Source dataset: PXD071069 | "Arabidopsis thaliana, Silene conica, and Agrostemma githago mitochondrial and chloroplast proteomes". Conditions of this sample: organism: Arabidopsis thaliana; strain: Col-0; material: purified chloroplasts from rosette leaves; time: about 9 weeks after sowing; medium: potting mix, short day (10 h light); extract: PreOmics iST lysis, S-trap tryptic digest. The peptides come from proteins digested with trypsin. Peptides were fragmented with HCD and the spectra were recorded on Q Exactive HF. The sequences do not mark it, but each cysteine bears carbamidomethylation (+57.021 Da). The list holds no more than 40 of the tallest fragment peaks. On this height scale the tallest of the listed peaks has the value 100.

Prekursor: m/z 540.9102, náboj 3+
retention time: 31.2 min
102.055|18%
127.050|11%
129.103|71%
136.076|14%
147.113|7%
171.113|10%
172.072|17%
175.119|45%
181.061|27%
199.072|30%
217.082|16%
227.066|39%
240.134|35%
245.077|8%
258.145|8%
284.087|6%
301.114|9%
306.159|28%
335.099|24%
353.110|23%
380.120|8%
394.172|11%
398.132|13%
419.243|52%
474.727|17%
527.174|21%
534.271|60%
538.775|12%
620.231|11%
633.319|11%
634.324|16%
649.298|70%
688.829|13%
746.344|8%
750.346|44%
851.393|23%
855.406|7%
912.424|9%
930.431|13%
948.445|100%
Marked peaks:
| m/z | ion |
|---|---|
| 175.119 | y1 +R |
| 306.159 | y2 +M |
| 419.243 | y3 +L |
| 534.271 | y4 +D |
| 649.298 | y5 +D |
| 750.346 | y6 +T |
| 851.393 | y7 +T |
| 948.445 | y8 +P |
| 474.727 | y8++ |
| 538.775 | y9++ +K |
| 688.829 | y12++ +GNE |
| 746.344 | y13++ +D |
| 245.077 | b2 +ED |
| 930.431 | y8-H2O |
| 227.066 | b2-H2O |
| 284.087 | b3-H2O |
| 398.132 | b4-H2O |
| 527.174 | b5-H2O |
| 102.055 | a1 |
| 217.082 | a2 |
| 172.072 | internal GN |
| 240.134 | internal EK-H2O |
| 258.145 | internal EK |
| 301.114 | internal GNE |
Sequences that fit:
1. EDGNEKPTTDDLMR [99%]
Monoisotopic mass: 1619.7097 Da
Error: -0.6 ppm
Cleavages seen: 11 of 13
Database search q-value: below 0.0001
Neutral mass: 1619.709 Da